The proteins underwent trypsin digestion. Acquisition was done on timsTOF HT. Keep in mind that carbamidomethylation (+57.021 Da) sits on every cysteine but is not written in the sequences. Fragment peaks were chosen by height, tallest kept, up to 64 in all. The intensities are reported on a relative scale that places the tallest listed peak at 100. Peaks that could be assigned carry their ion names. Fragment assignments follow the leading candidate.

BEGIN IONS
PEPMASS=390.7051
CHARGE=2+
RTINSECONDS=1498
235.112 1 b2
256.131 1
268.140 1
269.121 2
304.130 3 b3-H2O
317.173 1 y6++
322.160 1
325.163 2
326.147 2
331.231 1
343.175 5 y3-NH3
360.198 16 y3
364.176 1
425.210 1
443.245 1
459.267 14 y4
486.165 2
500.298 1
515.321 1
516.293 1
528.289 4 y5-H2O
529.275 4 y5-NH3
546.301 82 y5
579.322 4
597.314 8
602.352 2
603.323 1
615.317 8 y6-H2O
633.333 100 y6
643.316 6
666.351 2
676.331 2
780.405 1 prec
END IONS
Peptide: FSSVGQR (98%)
Elemental formula: C33H53N11O11 | Mass error: +3.9 ppm | Bonds covered: 4 of 6 | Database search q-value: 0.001 | Observed mass: 779.396 Da | Residues whose order the peaks leave open: G5-R7